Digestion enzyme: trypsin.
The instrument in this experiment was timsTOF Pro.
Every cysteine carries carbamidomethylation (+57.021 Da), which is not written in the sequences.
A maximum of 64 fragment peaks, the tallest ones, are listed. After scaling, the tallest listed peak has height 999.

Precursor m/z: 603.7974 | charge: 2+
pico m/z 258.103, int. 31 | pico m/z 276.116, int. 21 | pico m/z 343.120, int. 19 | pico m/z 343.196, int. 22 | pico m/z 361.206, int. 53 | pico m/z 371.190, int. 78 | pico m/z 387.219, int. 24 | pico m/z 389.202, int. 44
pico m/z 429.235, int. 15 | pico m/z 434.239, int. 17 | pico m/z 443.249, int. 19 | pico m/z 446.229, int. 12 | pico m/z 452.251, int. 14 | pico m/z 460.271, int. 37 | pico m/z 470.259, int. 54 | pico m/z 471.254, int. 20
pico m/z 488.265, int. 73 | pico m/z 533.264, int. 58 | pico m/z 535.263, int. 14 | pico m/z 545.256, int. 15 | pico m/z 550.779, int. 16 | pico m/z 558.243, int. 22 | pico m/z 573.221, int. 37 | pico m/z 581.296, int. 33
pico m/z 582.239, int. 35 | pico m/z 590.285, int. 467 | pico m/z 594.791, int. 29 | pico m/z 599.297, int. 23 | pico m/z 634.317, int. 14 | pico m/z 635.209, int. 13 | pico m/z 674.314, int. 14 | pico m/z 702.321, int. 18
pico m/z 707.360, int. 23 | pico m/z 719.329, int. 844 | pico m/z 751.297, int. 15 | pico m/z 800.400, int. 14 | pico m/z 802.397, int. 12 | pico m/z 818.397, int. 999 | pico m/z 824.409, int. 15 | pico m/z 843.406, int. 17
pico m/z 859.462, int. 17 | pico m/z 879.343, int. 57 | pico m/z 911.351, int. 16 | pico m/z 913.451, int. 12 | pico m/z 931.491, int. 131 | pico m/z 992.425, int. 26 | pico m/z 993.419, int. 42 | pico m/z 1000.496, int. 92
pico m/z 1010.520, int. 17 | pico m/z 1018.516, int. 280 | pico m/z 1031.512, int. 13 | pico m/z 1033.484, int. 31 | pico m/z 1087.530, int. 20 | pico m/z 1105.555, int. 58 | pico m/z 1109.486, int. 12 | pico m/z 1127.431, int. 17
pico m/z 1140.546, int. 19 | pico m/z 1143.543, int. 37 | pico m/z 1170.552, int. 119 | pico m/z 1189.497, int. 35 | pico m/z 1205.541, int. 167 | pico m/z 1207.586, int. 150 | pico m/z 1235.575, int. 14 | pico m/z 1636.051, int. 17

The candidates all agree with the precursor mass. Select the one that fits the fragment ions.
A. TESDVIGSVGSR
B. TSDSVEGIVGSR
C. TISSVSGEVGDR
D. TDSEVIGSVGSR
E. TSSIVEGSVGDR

E
Ion matches (b and y): 2 for A, 3 for B, 6 for C, 3 for D and 11 for E.

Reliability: near certain, 99%
Annotated peaks: 276.12 (b3) | 361.21 (a4) | 371.19 (b4-H2O) | 387.22 (int. SSIV) | 389.20 (b4) | 429.24 (int. SIVE) | 446.23 (y4) | 460.27 (a5) | 470.26 (b5-H2O) | 488.27 (b5) | 533.26 (y5) | 590.29 (y6) | 594.79 (precursor-H2O^2) | 599.30 (b6-H2O) | 719.33 (y7) | 800.40 (y8-H2O) | 818.40 (y8) | 931.49 (y9) | 1000.50 (y10-H2O) | 1018.52 (y10) | 1087.53 (y11-H2O) | 1105.56 (y11)